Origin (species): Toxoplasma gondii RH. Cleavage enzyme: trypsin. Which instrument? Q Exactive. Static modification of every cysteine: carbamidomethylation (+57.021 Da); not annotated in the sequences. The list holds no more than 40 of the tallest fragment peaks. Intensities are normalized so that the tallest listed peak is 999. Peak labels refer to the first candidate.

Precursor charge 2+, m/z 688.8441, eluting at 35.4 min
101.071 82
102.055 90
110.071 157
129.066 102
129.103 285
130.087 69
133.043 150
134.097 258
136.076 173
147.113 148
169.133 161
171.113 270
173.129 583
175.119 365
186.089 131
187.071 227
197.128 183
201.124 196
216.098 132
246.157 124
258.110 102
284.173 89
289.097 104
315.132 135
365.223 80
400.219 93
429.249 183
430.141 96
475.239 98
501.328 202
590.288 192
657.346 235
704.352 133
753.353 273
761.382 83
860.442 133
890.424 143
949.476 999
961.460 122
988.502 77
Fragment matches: 175.12 = y1 +R, 246.16 = y2 +A, 590.29 = y5 +SQE, 753.35 = y6 +Y, 949.48 = y8 +PV, 475.24 = y8(2+), 171.11 = b2 +LG, 186.09 = int GAG, 258.11 = int AGE, 315.13 = int GAGE, 101.07 = imm(Q), 102.06 = imm(E), 136.08 = imm(Y)
Interpretation: LGAGEPVYSQEAR
Conf.: 99%
Calculated mass: 1375.6732 Da; Precursor error: +0.3 ppm; Share of listed intensity explained: 41%; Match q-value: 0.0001; Precursor neutral mass: 1375.674 Da; Order not shown by the fragments: L1-G2, A3-E5, P6-V7, S9-E11